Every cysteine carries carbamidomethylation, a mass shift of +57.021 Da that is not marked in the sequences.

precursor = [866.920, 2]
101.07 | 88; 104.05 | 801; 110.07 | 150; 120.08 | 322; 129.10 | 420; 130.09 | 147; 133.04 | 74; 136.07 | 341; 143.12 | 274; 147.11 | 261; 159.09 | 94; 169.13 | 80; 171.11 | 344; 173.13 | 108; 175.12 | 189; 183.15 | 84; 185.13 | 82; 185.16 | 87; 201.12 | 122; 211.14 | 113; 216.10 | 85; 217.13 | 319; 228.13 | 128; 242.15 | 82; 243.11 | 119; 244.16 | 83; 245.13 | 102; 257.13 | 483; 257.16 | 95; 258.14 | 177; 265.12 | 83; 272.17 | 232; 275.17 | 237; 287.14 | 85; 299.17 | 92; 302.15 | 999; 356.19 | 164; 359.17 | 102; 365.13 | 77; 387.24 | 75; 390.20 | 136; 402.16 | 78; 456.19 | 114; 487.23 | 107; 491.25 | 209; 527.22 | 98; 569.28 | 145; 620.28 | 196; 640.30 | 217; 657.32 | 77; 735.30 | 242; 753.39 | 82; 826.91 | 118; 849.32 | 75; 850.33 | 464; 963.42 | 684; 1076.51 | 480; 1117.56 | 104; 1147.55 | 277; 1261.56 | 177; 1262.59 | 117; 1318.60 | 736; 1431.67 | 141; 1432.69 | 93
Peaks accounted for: 147.11 (y1) | 275.17 (y2) | 390.20 (y3) | 491.25 (y4) | 620.28 (y5) | 735.30 (y6) | 850.33 (y7) | 963.42 (y8) | 1076.51 (y9) | 1147.55 (y10) | 1261.56 (y11) | 1318.60 (y12) | 1431.67 (y13) | 171.11 (b2) | 302.15 (b3) | 657.32 (b7) | 129.10 (y1-18) | 130.09 (y1-17) | 257.16 (y2-18) | 258.14 (y2-17) | 569.28 (b6-17) | 640.30 (b7-17) | 753.39 (b8-17) | 143.12 (a2) | 185.13 (int AL) | 217.13 (int LM-28) | 243.11 (int GNA) | 245.13 (int LM) | 299.17 (int NAL) | 101.07 (imm Q) | 104.05 (imm M)
Putative peptide: GLMIGNALLDDETDQK, 0.90
Modified residues: none
Molecular formula: C72H121N19O28S
Bonds covered: 14 of 15
Precursor neutral mass: 1731.825 Da
Residues the ladder does not order: G1-L2

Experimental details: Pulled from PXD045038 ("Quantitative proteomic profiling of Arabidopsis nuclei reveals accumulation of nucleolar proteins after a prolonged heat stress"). The sample was obtained from Arabidopsis thaliana. Sample conditions: strain: Col-0; material: seedling nuclei; time: 15-day-old seedlings; medium: MS medium with 1% sucrose; extract: nuclear protein extract. Cleavage enzyme: trypsin. The mass spectrometer was Q Exactive Plus.